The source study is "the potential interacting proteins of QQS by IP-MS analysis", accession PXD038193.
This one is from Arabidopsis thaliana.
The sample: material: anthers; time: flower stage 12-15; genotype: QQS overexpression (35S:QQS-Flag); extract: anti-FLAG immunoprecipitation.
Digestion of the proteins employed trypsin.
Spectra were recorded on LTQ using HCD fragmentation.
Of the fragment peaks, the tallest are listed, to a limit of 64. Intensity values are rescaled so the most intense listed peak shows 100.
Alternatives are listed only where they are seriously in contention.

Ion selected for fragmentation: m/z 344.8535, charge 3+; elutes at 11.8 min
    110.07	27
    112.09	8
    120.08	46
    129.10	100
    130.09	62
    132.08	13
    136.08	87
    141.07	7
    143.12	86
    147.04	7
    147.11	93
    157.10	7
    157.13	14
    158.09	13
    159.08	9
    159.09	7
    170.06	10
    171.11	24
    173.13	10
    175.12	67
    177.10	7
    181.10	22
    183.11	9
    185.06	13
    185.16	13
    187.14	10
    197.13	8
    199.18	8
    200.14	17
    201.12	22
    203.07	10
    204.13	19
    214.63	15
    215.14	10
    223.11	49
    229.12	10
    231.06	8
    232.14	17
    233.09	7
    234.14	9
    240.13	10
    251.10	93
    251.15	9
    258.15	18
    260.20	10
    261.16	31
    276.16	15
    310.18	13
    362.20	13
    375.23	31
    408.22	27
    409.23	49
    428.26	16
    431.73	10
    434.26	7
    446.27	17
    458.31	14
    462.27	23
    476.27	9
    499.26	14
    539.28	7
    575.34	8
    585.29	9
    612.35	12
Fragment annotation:
147.11,y1 +K
362.20,y3 +SQ
499.26,y4 +H
612.35,y5 +L
431.73,y7 2+ +SY
171.11,b2 +GL
258.15,b3 +S
129.10,y1-H2O
130.09,y1-NH3
240.13,b3-H2O
143.12,a2
110.07,immonium H
136.08,immonium Y
Proposed sequence: GLSYLHSQK (secure)
Chemical formula: C46H73N13O14
Precursor mass error: -1.3 ppm
Intensity explained: 38%
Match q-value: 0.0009
Residues whose order the peaks leave open: G1-L2, S7-Q8